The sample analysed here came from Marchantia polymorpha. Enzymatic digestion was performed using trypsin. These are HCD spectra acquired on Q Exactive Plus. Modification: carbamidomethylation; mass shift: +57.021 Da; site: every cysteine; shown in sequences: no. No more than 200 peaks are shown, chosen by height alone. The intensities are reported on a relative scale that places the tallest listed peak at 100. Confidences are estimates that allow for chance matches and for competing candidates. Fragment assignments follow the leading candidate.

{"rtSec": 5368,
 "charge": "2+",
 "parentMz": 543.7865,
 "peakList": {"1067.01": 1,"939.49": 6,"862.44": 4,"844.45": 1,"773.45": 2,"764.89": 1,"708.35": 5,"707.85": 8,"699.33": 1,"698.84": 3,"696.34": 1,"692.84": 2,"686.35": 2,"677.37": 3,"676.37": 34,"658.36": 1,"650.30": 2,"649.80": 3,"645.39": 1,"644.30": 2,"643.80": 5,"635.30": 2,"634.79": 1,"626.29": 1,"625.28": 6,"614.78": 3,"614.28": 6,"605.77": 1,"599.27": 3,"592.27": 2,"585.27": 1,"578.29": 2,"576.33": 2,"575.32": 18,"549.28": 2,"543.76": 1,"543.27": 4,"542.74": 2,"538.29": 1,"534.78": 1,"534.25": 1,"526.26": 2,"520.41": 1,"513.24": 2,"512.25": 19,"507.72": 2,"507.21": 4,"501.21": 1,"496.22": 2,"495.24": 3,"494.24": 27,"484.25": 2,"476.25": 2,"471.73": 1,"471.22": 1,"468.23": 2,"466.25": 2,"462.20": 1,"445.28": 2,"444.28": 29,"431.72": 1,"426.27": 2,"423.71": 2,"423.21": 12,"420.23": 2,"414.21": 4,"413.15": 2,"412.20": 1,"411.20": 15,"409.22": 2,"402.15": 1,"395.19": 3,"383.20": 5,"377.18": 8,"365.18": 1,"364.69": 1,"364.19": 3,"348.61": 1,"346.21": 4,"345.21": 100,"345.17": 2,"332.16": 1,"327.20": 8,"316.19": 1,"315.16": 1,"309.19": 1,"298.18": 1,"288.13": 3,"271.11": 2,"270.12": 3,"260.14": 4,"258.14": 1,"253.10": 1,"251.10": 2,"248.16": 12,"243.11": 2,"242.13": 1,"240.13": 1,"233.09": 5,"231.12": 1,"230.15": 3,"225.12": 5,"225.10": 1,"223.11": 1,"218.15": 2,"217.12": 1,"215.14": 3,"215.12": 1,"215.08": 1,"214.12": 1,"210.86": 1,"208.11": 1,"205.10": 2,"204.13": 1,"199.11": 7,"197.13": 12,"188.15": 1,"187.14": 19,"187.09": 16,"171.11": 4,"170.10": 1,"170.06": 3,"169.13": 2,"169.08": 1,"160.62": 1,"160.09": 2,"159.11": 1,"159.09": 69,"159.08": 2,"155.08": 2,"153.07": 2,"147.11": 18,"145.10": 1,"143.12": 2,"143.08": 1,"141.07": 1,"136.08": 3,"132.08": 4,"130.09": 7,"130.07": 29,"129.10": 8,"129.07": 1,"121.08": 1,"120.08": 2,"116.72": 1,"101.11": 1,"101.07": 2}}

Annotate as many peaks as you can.
101.07 imm Q
101.11 imm K
129.10 y1-H2O
130.09 y1-NH3
147.11 y1
159.09 imm W
160.09 imm W M+1
171.11 internal-PT-CO
197.13 a2
199.11 internal-PT
205.10 internal-TM-CO
215.08 internal-TM-H2O
225.12 b2
230.15 y2-H2O
231.12 internal-MV
233.09 internal-TM
248.16 y2
260.14 internal-WT-CO
270.12 internal-WT-H2O
288.13 internal-WT
298.18 internal-VPT
327.20 y3-H2O
332.16 internal-TMV
345.21 y3
346.21 y3 M+1
411.20 b3
412.20 b3 M+1
423.21 y7-NH3++
423.71 y7-NH3++ M+1
426.27 y4-H2O
431.72 y7++
444.28 y4
445.28 y4 M+1
484.25 a4
494.24 b4-H2O
495.24 b4-H2O M+1
512.25 b4
534.78 parent-H2O++
575.32 y5
576.33 y5 M+1
625.28 b5-H2O
658.36 y6-H2O
676.37 y6
677.37 y6 M+1
862.44 y7

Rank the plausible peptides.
{"[-17.0265]-QLWTMVPTK": "very high, 99%"}

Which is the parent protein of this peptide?
Ricin B lectin domain-containing protein (AXG93_4079s1000, A0A176VUP4), residues 174 to 182 (shared; other genes: 1).

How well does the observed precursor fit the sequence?
The calculated value is m/z 543.7863, and the resulting error is +0.5 ppm.

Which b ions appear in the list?
b2, b3 and b4.

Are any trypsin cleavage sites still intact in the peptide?
Missed cleavages: none.